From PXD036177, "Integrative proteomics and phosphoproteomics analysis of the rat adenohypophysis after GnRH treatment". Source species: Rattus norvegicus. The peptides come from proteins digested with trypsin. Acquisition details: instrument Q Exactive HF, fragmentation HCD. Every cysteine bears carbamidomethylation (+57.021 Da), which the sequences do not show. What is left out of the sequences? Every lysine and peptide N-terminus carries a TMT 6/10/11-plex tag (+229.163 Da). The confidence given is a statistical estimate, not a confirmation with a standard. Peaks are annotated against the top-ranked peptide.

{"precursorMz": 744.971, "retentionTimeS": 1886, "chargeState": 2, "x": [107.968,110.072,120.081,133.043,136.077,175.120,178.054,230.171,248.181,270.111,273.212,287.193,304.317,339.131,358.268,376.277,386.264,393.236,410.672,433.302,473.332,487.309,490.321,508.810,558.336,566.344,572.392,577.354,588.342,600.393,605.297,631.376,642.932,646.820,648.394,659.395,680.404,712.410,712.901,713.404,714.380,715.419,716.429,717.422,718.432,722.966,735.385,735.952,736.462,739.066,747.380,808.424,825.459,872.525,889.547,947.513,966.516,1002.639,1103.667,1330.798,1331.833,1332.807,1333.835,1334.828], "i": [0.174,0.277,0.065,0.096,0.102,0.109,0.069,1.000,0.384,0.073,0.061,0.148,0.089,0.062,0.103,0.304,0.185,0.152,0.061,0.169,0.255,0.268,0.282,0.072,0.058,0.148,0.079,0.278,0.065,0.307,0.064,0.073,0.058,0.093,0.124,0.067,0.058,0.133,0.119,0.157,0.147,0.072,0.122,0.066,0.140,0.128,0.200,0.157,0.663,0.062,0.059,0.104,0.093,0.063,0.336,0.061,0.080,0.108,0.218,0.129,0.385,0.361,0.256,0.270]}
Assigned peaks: y1 +K 376.277; y2 +P 473.332; y5 +PYR 889.547; y6 +I 1002.639; b1 +G 287.193; b2 +V 386.264; b3 +T 487.309; b4 +I 600.393; b7^2 +PYR 508.810; y5-17 872.525; a2 358.268; prec-17^2 736.462; immonium Y 136.077; whole tag 230.171
Top hit: GVTIPYRPK
Confidence in the match: 99%
PTMs: only the fixed ones
Elemental formula: C64[13C]8H119N15[15N]2O16
Monoisotopic mass: 1487.9230 Da
Share of listed intensity explained: 37%
Bonds covered: 6 of 8
Observed mass: 1487.927 Da